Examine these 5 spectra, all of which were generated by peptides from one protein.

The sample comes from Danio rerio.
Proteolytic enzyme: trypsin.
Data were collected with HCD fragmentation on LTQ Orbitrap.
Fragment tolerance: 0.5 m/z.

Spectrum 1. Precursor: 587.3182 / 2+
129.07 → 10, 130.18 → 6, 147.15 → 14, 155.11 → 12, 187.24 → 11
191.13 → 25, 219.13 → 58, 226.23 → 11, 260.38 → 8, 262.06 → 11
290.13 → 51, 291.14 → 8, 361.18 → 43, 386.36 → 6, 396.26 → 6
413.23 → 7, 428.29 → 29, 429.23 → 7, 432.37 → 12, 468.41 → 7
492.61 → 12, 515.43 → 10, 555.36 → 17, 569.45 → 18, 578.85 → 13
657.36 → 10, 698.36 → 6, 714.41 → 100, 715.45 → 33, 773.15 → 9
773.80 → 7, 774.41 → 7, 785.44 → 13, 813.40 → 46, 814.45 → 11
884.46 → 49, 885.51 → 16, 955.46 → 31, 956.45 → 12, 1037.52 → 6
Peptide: M(+15.99)AAAVGAASPALK (near certain, 99%)
Labelled peaks:
129.07 y1-H2O
147.15 y1
191.13 a2
219.13 b2
260.38 y2
262.06 a3
290.13 b3
361.18 b4
428.29 y4
429.23 y4+i
515.43 y5
657.36 y7
714.41 y8
715.45 y8+i
813.40 y9
814.45 y9+i
884.46 y10
885.51 y10+i
955.46 y11
956.45 y11+i

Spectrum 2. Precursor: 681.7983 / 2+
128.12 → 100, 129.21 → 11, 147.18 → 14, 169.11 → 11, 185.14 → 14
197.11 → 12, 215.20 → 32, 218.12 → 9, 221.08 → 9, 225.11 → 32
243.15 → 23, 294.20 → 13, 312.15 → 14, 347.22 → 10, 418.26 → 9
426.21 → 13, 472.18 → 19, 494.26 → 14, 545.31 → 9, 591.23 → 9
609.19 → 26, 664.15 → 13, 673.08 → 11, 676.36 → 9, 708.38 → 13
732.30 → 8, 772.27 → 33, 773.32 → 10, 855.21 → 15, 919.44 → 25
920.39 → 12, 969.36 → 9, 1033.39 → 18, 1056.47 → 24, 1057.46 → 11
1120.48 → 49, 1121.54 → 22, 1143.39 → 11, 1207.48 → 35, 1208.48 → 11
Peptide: (+42.01)-LSSNFYDM(+15.99)EAK (very likely, 85%)
Labelled peaks:
128.12 a1
147.18 y1
215.20 a2
218.12 y2
225.11 b2-H2O
243.15 b2
312.15 b3-H2O
347.22 y3
426.21 b4-H2O
494.26 y4
591.23 b5 or y5-H2O
609.19 y5
673.08 parent-H2O^2
772.27 y6
773.32 y6+i
919.44 y7
920.39 y7+i
1033.39 y8
1120.48 y9
1121.54 y9+i
1207.48 y10
1208.48 y10+i

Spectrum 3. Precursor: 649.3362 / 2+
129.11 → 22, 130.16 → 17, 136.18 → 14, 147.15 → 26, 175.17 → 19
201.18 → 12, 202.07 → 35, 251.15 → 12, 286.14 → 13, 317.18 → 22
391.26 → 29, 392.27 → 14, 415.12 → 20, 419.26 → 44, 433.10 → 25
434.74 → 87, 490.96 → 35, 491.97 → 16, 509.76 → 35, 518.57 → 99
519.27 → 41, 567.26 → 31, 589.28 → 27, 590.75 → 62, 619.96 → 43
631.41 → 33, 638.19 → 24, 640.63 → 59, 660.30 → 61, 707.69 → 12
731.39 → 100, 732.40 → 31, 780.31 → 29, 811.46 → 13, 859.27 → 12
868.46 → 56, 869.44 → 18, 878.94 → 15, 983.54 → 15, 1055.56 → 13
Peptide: NSDLHAAAVPFR (near certain, 99%)
Labelled peaks:
175.17 y1
202.07 b2
317.18 b3
419.26 y3
434.74 y8^2
567.26 b5
589.28 y5
638.19 b6
640.63 parent-H2O^2
660.30 y6
731.39 y7
732.40 y7+i
780.31 b8
868.46 y8
869.44 y8+i

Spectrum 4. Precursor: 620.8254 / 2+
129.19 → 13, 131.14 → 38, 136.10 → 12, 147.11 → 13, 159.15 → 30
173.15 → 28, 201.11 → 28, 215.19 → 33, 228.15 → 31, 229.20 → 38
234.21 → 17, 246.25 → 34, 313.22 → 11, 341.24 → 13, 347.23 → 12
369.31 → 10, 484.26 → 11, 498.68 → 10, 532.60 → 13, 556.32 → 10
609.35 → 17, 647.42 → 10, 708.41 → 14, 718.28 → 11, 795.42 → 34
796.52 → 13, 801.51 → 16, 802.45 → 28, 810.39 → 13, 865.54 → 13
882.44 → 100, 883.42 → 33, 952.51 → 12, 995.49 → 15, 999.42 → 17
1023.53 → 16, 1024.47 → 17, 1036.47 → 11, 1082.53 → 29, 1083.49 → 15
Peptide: SASLSSVDFISK (near certain, 99%)
Labelled peaks:
129.19 y1-H2O
131.14 a2
147.11 y1
159.15 b2
228.15 b3-H2O
234.21 y2
246.25 b3
341.24 b4-H2O
347.23 y3
609.35 y5
708.41 y6
795.42 y7
796.52 y7+i
865.54 y8-NH3
882.44 y8
883.42 y8+i
995.49 y9
1082.53 y10
1083.49 y10+i

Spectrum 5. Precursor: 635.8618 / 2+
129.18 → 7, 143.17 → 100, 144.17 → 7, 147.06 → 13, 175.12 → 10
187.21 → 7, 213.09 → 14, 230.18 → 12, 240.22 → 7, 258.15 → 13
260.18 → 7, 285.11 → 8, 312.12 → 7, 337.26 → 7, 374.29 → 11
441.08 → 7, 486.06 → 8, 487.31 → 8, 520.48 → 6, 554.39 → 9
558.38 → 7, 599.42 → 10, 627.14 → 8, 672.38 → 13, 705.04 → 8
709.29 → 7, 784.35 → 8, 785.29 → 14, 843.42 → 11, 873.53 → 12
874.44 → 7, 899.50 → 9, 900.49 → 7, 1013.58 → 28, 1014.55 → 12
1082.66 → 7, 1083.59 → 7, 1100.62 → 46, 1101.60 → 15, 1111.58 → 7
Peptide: (+57.02)-ISNNLNALNIK (very likely, 85%)
Labelled peaks:
129.18 y1-H2O
143.17 a1
147.06 y1
230.18 a2
240.22 b2-H2O
258.15 b2
260.18 y2
374.29 y3
487.31 y4
558.38 y5
599.42 b5
627.14 parent-H2O^2
672.38 y6
784.35 b7
785.29 y7
899.50 y8
1013.58 y9
1014.55 y9+i
1082.66 y10-H2O
1083.59 y10-NH3
1100.62 y10
1101.60 y10+i

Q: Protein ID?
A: Apolipoprotein Bb, tandem duplicate 1 isoform X1 (apobb.1, A0A8M2B7H0).